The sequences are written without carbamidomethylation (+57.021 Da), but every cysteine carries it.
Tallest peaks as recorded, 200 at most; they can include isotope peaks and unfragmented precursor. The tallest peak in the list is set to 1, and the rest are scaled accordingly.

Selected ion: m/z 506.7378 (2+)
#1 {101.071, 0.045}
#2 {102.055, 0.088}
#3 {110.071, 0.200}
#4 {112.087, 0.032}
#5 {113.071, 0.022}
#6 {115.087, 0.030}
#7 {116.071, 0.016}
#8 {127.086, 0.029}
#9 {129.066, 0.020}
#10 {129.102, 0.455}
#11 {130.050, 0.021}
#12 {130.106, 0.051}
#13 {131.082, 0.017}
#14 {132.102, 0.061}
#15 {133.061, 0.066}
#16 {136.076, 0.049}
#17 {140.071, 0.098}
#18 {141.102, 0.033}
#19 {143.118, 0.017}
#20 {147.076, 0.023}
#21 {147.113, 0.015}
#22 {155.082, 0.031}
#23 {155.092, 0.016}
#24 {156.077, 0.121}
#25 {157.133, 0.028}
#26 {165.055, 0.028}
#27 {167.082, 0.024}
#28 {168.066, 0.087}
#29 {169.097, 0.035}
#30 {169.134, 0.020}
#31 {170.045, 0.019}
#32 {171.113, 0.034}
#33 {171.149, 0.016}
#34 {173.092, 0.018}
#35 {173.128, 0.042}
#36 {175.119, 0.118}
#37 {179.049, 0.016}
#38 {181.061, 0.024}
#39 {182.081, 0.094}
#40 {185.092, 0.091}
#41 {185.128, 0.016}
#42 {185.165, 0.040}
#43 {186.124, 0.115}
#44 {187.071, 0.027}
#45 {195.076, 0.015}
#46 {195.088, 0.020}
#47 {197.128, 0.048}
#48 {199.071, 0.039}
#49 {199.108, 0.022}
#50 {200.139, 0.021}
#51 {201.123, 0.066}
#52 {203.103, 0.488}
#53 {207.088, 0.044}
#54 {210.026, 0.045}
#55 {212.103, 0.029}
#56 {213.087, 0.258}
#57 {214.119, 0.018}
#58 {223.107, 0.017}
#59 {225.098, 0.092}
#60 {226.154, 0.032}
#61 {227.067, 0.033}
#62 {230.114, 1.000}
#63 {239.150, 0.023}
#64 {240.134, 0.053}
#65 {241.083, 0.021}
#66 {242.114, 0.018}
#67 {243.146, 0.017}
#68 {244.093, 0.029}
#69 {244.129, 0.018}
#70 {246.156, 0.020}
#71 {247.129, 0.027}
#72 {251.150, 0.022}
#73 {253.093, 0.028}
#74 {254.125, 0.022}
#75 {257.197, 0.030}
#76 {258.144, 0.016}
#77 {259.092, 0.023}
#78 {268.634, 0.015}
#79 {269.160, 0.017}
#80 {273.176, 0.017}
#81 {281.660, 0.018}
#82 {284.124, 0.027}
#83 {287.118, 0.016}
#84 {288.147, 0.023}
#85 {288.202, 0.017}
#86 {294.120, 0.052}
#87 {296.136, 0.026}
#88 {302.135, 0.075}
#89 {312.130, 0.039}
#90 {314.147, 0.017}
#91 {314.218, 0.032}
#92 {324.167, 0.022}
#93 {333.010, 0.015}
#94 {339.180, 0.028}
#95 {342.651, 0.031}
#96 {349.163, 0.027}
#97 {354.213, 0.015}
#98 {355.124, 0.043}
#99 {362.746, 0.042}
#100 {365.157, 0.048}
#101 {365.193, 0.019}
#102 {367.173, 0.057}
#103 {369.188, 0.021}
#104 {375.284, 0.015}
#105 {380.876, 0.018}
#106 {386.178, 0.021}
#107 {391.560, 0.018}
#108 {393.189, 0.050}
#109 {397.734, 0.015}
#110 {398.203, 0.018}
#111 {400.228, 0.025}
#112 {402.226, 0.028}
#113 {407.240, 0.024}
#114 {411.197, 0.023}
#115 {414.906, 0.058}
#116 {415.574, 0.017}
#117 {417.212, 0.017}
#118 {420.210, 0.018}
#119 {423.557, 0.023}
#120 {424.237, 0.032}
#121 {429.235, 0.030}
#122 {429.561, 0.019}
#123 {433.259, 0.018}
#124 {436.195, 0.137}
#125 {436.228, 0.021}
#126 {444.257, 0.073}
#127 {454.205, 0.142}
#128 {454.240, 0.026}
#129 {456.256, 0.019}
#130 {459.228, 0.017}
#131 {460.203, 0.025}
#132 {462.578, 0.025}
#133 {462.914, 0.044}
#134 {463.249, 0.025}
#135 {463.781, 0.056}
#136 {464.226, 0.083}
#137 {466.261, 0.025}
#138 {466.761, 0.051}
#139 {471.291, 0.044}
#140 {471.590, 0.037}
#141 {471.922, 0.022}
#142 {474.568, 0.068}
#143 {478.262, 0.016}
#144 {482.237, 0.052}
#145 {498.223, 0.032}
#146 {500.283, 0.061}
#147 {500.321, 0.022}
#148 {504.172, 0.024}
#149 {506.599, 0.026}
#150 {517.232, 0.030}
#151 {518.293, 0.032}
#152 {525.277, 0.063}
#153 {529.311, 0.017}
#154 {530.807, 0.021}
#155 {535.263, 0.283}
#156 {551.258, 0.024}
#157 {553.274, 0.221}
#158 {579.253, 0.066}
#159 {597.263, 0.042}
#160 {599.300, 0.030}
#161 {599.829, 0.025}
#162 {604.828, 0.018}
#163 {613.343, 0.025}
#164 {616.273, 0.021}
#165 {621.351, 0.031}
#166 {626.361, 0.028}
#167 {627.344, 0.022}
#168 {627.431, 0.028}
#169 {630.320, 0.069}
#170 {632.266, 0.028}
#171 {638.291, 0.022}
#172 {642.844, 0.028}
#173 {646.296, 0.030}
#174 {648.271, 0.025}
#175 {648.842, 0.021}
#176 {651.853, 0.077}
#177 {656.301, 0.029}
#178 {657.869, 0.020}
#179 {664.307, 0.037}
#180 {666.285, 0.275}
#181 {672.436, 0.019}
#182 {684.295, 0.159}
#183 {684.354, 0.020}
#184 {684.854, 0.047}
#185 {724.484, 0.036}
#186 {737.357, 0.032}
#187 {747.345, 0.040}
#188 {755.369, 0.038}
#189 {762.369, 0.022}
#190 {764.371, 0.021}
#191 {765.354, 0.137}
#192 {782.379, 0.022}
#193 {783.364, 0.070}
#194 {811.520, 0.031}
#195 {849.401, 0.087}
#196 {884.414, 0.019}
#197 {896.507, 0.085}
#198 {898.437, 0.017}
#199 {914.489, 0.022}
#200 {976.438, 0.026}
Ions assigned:
133.06  y1 +N
230.11  y2 +P
553.27  y5 +HSV
782.38  y8 +AAS
302.14  b3 +TEA
460.20  b5 +AS
597.26  b6 +H
684.30  b7 +S
342.65  b7++
783.36  b8 +V
212.10  y2-H2O
398.20  y4-H2O
535.26  y5-H2O
764.37  y8-H2O
213.09  b2-H2O
284.12  b3-H2O
579.25  b6-H2O
666.29  b7-H2O
765.35  b8-H2O
203.10  a2
656.30  a7
755.37  a8
498.22  precursor-NH3++
169.13  int. VP-CO
197.13  int. VP
207.09  int. SH-H2O
225.10  int. SH
294.12  int. SHS-H2O
296.14  int. ASH
312.13  int. SHS
324.17  int. HSV
367.17  int. AASH
411.20  int. SHSV
102.06  Imm-E
110.07  Imm-H
Leading candidate: TEAASHSVPN
Match confidence: almost certain
Close rivals: n/a
PTMs: none; Error: -1.1 ppm; Intensity explained: 41%; Bond coverage: 7 of 9; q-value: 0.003; From protein: Hydroxyacid-oxoacid transhydrogenase, mitochondrial (hphd-1, Q9U2M4); Protein positions: 432-441; Observed mass: 1011.461 Da; Cleavage: one end was not made by the enzyme

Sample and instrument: The sample was sourced from Caenorhabditis elegans. Digestion was done with chymotrypsin.